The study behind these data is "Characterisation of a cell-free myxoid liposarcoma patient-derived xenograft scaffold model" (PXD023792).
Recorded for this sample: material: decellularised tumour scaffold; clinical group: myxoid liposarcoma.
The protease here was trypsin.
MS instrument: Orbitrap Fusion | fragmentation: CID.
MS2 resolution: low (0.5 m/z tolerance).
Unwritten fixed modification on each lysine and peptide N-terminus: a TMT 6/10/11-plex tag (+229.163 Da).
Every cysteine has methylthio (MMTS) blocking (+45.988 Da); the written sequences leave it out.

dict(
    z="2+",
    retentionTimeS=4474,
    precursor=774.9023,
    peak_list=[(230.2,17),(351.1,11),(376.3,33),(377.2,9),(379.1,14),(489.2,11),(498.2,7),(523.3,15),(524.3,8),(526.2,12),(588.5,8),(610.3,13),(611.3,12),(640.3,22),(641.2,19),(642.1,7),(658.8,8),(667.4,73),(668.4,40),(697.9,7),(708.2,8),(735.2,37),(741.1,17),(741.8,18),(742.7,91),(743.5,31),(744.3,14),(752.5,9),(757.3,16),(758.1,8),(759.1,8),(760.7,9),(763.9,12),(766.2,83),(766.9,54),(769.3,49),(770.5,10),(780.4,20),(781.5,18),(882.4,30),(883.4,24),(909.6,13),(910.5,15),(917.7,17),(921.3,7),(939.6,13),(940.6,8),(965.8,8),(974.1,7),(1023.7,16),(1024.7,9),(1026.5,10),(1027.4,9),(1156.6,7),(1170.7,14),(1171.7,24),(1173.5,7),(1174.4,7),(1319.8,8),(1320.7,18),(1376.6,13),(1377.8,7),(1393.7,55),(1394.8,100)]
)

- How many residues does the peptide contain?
  Residue count: 9.

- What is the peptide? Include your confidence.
  CFNEIGSFK
Posterior probability: 99%
Also possible: n/a

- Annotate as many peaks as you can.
  351.1 -> a1+, 376.3 -> y1+, 377.2 -> y1+ isotope, 379.1 -> b1+, 498.2 -> a2+, 523.3 -> y2+, 526.2 -> b2+, 610.3 -> y3+, 640.3 -> b3+, 667.4 -> y4+, 668.4 -> y4+ isotope, 766.2 -> precursor-H2O++, 769.3 -> b4+, 770.5 -> b4+ isotope, 780.4 -> y5+, 882.4 -> b5+, 909.6 -> y6+, 921.3 -> b6-H2O+, 939.6 -> b6+, 940.6 -> b6+ isotope, 1023.7 -> y7+, 1024.7 -> y7+ isotope, 1026.5 -> b7+, 1027.4 -> b7+ isotope, 1156.6 -> b8-NH3+, 1170.7 -> y8+, 1173.5 -> b8+, 1174.4 -> b8+ isotope

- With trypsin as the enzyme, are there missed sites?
  No.

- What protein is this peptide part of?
  Fibrillin-2 (FBN2, P35556), residues 1990 to 1998.

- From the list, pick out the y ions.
  y1, y2, y3, y4, y5, y6, y7 and y8.